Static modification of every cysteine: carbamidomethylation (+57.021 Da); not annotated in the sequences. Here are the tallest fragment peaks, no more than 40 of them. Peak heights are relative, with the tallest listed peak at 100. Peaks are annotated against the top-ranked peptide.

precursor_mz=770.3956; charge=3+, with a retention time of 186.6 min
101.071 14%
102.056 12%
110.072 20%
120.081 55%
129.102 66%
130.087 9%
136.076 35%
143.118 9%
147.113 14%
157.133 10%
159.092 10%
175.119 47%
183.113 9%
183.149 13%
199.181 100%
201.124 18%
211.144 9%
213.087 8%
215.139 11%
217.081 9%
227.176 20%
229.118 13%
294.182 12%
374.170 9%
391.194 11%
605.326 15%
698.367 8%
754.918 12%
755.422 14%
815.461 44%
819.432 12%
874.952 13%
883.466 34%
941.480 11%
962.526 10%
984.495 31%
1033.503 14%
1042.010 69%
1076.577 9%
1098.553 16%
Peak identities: 101.071 imm. Q, 102.056 imm. E, 120.081 imm. F, 136.076 imm. Y, 175.119 y1, 183.113 internal IS-H2O, 183.149 internal PL-CO, 199.181 a2, 201.124 internal IS, 211.144 internal PL, 215.139 internal LT, 217.081 internal SE, 227.176 b2, 229.118 internal LD, 374.170 y3-NH3, 391.194 y3, 605.326 y5, 698.367 y11^2, 754.918 y12^2, 755.422 y12^2 iso1, 815.461 y7, 819.432 y13^2, 874.952 y14-NH3^2, 883.466 y14^2, 962.526 y8, 984.495 y16^2, 1033.503 y17-NH3^2, 1042.010 y17^2, 1076.577 y9, 1098.553 y18^2
Interpretation: LLDSDQELYRNFPLTISER, probability 0.99
Mods: none
Calculated mass: 2308.1699 Da
Matched intensity: 80%
Protein match: Beta-adrenergic receptor kinase 1 (GRK2, P25098)
Species: Homo sapiens
Precursor neutral mass: 2308.165 Da

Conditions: The sample originates from Homo sapiens. Digest: trypsin. How were the ions fragmented? By HCD.